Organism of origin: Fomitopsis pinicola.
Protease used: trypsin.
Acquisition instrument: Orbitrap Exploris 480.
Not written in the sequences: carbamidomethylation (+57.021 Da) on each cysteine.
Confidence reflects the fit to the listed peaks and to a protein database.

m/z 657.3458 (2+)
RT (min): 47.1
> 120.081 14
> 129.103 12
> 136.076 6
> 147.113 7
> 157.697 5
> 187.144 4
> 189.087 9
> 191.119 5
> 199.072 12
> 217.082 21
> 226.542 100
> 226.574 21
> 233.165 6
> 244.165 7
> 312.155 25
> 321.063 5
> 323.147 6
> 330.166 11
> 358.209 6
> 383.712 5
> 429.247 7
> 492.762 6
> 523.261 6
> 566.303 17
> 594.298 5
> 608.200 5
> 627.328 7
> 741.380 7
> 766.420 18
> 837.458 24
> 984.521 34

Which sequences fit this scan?
DTLFASLHANPK (prob. 99%)

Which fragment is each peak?
imm(F)	120.081
y1-H2O	129.103
y1	147.113
a2	189.087
b2-H2O	199.072
b2	217.082
y2	244.165
b3-H2O	312.155
int HAN	323.147
b3	330.166
y3	358.209
y7++	383.712
y4	429.247
y9++	492.762
y5	566.303
y7	766.420
y8	837.458
y9	984.521

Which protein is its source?
glucan endo-1,3-beta-D-glucosidase (DAEQUDRAFT_673805, A0A165NN65, Daedalea quercina), residues 99 to 110; it is shared, with other genes numbering 1.